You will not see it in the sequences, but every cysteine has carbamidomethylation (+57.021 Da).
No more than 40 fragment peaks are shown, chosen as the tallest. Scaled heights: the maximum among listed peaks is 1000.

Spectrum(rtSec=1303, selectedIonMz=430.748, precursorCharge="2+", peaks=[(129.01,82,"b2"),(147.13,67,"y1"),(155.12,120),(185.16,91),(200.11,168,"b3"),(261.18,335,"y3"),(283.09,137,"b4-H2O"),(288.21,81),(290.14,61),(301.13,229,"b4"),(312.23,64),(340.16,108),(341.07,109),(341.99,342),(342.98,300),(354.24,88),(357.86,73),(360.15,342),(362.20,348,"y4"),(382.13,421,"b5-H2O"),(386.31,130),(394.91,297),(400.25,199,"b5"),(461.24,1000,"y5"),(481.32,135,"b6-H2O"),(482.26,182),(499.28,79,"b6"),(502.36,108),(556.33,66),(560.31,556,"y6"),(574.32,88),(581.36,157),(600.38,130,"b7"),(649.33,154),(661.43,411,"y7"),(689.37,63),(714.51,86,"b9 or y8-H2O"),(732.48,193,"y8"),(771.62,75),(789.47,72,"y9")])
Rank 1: AGATVVTGGK
Confidence in the match: 99%
Competing matches: none
PTMs: none
Elemental formula: C36H65N11O13
Theoretical neutral mass: 859.4763 Da
Explained intensity: 60%
Backbone bonds with an ion: 8 of 9
Protein: Aldehyde dehydrogenase family protein (CGC20_26690, A0A3S7WZ18)
Taxon: Leishmania donovani
Measured neutral mass: 859.481 Da
Order not fixed by the main ion series: none

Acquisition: The sample analysed here came from Leishmania donovani. Experimental condition: strain: HU3; material: promastigote cells; time: mid-logarithmic growth phase; medium: RPMI with 10% fetal bovine serum and hemin. The proteins had been digested by trypsin. Tandem mass spectra were obtained on LTQ Orbitrap Velos. MS2 resolution: low (0.5 m/z tolerance).